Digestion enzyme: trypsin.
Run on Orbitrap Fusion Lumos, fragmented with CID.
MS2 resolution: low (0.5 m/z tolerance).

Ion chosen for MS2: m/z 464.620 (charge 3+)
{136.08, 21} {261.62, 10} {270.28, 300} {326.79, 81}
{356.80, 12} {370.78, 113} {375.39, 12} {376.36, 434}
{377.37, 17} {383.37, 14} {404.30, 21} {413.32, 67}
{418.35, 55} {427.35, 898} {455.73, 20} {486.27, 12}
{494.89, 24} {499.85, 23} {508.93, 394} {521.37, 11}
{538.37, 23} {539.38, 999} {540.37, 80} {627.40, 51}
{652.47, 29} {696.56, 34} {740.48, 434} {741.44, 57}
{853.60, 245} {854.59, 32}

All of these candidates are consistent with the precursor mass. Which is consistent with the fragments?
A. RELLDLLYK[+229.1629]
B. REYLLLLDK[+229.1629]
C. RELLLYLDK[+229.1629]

Answer: A
Ion types: b and y; matched: 12 for A, 2 for B and 2 for C.

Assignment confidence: confident, 99%
Annotated peaks: 376.36 y1; 539.38 y2; 270.28 y2 2+; 652.47 y3; 326.79 y3 2+; 627.40 b5; 740.48 b6; 370.78 b6 2+; 853.60 b7; 427.35 b7 2+; 508.93 b8 2+; 418.35 b7-H2O 2+; 499.85 b8-H2O 2+; 136.08 imm(Y); 377.37 y1 isotope; 540.37 y2 isotope; 741.44 b6 isotope; 854.59 b7 isotope